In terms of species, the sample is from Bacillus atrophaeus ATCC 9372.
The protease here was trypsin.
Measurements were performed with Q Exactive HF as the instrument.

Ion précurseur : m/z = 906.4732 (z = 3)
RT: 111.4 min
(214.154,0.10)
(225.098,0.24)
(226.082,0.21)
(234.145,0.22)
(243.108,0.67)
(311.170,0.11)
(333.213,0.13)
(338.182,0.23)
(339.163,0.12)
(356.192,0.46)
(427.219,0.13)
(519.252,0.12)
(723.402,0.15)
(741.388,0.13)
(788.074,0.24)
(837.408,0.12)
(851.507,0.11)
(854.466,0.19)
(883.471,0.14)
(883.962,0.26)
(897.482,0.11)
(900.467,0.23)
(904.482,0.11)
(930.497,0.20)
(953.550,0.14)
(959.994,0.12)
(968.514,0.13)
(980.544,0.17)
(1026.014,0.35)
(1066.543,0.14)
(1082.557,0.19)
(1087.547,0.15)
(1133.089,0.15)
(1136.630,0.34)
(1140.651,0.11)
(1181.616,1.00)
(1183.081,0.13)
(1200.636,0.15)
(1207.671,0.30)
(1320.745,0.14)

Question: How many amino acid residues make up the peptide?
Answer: Length: 26 residues.

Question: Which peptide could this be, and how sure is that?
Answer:
1. QNLPTIDQTADEALAGVEKGAYVVSK, 99%

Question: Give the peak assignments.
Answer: b2-H2O = 225.098; b2-NH3 = 226.082; y2 = 234.145; b2 = 243.108; y3 = 333.213; b3-H2O = 338.182; b3-NH3 = 339.163; b3 = 356.192; int. PTID = 427.219; y7 = 723.402; y23^3+ = 788.074; y8 = 851.507; precursor-H2O^3+ = 900.467; y18^2+ = 904.482; y19-NH3^2+ = 959.994; y19^2+ = 968.514; y9 = 980.544; y20^2+ = 1026.014; b10 = 1082.557; y22^2+ = 1133.089; y11 = 1136.630; y23^2+ = 1181.616; y12 = 1207.671; y13 = 1320.745